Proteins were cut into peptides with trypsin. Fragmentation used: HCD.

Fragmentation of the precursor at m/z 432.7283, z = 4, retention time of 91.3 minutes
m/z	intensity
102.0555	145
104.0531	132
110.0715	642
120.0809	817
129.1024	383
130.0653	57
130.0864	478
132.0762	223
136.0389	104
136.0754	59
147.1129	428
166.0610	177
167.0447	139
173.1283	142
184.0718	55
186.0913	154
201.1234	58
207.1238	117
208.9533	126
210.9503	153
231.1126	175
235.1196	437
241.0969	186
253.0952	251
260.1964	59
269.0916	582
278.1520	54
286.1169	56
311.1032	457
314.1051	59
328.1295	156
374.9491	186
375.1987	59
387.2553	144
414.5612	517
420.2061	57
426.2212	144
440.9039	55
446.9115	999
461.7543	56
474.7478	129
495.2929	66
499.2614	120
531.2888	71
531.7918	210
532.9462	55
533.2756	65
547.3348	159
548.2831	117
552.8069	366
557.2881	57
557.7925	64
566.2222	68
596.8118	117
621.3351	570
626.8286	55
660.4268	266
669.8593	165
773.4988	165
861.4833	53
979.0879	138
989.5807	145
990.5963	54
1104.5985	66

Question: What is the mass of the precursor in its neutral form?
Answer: That works out to 1726.884 Da: (m/z − 1.00728) × 4.

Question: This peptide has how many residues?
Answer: 14 residues in total.

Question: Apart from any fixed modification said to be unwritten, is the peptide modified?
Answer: No reportable modification.

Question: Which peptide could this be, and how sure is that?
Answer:
- NQFPHDSEIIRLMK (99%)

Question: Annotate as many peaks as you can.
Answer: y1 147.1129, y2 278.1520, y4 547.3348, y5 660.4268, y6 773.4988, y6^2+ 387.2553, y8 989.5807, y8^2+ 495.2929, y9 1104.5985, y9^2+ 552.8069, y10^2+ 621.3351, y10^3+ 414.5612, y11^2+ 669.8593, y11^3+ 446.9115, y1-H2O 129.1024, y1-NH3 130.0864, internal PH-CO 207.1238, internal PH 235.1196, internal PHDSE 566.2222, immonium E 102.0555, immonium M 104.0531, immonium H 110.0715, immonium F 120.0809

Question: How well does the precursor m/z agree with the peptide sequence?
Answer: With a calculated m/z of 432.7279, the error comes to +0.9 ppm.

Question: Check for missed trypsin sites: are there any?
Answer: 1 in total, after R11.

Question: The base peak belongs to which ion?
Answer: mz=446.9115; ion=y11^3+; description=the last 11 residues (PHDSEIIRLMK), charge 3+